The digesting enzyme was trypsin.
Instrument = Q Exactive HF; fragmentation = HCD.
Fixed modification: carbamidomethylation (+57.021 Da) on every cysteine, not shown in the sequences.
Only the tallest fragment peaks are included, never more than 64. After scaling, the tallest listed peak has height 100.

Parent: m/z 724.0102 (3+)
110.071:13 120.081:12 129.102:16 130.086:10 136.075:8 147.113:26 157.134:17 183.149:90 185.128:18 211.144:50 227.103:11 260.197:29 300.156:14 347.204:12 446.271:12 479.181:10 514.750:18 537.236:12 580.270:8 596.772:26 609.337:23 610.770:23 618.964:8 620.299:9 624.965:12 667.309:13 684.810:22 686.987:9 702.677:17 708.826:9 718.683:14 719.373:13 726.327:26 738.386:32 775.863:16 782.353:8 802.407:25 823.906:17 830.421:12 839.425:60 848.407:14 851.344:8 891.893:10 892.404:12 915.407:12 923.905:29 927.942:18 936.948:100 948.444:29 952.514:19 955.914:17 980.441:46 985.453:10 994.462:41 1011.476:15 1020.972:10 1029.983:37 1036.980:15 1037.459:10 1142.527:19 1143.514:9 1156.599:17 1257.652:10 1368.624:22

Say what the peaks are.
y1 +K 147.113; y2 +I 260.197; y5 +MND 620.299; y6 +V 719.373; y7 +E 848.407; y8 +Y 1011.476; y9 +M 1142.527; y11 +PE 1368.624; y11++ 684.810; y15++ 923.905; y16++ +I 980.441; y17++ +I 1036.980; b2 +PI 211.144; b7 802.407; b9++ +PE 514.750; b10++ +M 580.270; b12++ +YE 726.327; b13++ +V 775.863; b16++ +MND 955.914; y1-H2O 129.102; y1-NH3 130.086; y7-H2O 830.421; y8-NH3 994.462; y15-CH4SO++ 891.893; y16-CH4SO++ 948.444; a2 183.149; parent-CH4SO+++ 702.677; int(PE) 227.103; int(GHM(ox)H) 479.181; immonium H 110.071; immonium Y 136.075

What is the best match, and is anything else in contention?
PIIGHM(ox)HPEMYEVMNDIK
P(correct): 98%
Alternative assignments: nothing close

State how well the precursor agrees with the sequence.
Since the calculated m/z is 724.0092, the error works out to +1.4 ppm.

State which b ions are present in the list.
b2, b7, b9, b10, b12, b13 and b16.

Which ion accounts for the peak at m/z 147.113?
It is y1 at m/z 147.113: the last residue (K), charge 1+.

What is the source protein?
Alanine--glyoxylate aminotransferase (SMAX5B_005787, A0A2U9BJZ0), residues 100 to 117; number of other genes with the same peptide: 1.